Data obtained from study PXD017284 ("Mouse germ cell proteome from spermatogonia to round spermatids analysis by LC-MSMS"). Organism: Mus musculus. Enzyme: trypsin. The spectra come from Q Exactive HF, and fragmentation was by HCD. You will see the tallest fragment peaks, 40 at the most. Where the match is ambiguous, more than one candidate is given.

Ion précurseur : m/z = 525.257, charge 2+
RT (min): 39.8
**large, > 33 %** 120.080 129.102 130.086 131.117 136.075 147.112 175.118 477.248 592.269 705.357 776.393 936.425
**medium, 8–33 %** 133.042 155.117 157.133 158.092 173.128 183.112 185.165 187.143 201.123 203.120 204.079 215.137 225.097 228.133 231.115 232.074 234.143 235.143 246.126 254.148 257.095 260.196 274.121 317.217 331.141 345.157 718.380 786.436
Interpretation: IC[Carbamidomethyl]ALDC[Carbamidomethyl]GLK - confident
Chemical formula: C43H76N12O14S2
Cleavages seen: 8 of 8
Taxon: Mus musculus
Order not fixed by the main ion series: none
Ions assigned: y1-H2O 129.102 | y1-NH3 130.086 | imm C(cam) 133.042 | y1 147.112 | a2 246.126 | y2 260.196 | b2 274.121 | y3 317.217 | internal C[Carbamidomethyl]GL 331.141 | b3 345.157 | y4 477.248 | y5 592.269 | y6 705.357 | y7 776.393 | y8 936.425